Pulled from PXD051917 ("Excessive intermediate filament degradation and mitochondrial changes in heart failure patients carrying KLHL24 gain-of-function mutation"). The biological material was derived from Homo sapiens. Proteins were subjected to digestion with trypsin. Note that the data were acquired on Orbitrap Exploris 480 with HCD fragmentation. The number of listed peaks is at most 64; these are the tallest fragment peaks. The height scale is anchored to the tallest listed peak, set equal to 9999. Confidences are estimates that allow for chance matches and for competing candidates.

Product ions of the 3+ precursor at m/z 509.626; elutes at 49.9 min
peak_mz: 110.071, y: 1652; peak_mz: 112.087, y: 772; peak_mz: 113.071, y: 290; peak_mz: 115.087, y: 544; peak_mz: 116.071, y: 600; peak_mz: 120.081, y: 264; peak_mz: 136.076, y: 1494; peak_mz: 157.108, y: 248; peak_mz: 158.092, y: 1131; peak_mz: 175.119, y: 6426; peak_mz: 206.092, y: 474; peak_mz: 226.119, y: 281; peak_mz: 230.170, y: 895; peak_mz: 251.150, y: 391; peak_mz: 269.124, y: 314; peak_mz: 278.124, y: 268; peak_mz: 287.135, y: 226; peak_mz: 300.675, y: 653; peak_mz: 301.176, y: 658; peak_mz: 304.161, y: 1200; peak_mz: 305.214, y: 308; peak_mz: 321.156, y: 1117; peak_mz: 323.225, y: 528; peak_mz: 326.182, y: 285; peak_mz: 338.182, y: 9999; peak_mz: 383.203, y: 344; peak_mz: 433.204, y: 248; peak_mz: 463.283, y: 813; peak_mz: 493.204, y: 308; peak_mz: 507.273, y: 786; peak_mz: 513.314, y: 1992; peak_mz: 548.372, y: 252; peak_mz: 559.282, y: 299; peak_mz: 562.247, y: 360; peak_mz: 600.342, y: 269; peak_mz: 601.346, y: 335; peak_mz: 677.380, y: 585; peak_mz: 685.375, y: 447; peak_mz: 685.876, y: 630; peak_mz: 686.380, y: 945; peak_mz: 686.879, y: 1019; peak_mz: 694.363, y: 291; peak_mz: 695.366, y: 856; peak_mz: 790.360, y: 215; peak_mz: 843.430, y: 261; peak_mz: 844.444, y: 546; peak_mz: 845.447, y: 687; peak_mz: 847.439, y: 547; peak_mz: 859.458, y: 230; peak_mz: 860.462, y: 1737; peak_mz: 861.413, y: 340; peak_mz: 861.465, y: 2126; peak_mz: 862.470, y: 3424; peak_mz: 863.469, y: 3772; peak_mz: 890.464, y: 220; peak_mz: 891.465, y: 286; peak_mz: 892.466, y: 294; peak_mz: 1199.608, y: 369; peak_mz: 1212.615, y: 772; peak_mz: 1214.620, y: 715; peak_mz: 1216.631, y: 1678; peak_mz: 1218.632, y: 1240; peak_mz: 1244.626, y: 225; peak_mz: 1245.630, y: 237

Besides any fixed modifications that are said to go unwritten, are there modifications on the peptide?
Yes, modified as follows: a TMTpro tag on the N-terminus and a TMTpro tag on K1.

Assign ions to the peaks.
mz,ion
112.09,Imm-R-NH3
157.11,y1-H2O
158.09,y1-NH3
175.12,y1
287.14,y2-NH3
304.16,y2
305.21,whole tag
433.20,y3
562.25,y4
790.36,y6

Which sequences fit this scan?
(tmtpro)-K(tmtpro)VEEEER
Estimated confidence: 0.99
Alternative assignments: none

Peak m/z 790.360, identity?
Identity of m/z 790.360: y6 - the last 6 residues (VEEEER), charge 1+.

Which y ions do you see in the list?
y1, y2, y3, y4 and y6.